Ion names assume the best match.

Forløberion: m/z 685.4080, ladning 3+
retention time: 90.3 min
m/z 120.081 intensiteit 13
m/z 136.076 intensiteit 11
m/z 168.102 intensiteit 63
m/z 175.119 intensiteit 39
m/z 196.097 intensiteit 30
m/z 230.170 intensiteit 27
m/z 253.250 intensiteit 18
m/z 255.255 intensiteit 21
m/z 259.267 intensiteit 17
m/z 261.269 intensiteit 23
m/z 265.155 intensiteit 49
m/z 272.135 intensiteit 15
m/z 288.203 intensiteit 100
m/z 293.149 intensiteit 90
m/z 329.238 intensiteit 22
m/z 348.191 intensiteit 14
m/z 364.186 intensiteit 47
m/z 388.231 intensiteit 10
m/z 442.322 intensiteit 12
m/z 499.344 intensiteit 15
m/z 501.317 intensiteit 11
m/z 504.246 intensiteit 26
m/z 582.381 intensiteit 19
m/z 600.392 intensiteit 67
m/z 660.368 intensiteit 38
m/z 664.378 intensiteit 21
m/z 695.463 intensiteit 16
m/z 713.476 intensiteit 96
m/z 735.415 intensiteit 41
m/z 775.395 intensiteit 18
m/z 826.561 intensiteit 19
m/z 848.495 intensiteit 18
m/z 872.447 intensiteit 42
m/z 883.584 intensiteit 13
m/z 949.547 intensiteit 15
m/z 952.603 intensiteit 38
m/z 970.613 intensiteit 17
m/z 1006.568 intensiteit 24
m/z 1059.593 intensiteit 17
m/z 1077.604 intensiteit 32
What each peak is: y1 = 175.119 | y2 = 288.203 | y6 = 660.368 | y7 = 775.395 | y8 = 872.447 | b1 = 329.238 | b2 = 442.322 | b3 = 499.344 | b4 = 600.392 | b5 = 713.476 | b6 = 826.561 | b7 = 883.584 | b8 = 970.613 | b4-H2O = 582.381 | b5-H2O = 695.463 | b8-H2O = 952.603 | whole tag = 230.170
Proposed peptide: [TMT6plex]-VIGTLLGSVLPDGTVDIR - firm, 99%
Modified residues: a TMT 6/10/11-plex tag on the N-terminus; Formula: C89[13C]4H161N22[15N]O28; Calculated monoisotopic mass: 2053.1986 Da; Mass error: +1.7 ppm; Backbone bonds with an ion: 13 of 17; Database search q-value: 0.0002; Observed mass: 2053.202 Da; Order taken from the database: V9-L10, G13-D16

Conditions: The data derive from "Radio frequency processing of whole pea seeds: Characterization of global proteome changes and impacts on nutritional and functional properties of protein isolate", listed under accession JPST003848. The sample was sourced from Lathyrus oleraceus subsp. oleraceus. Digest: trypsin. Which instrument? Q Exactive.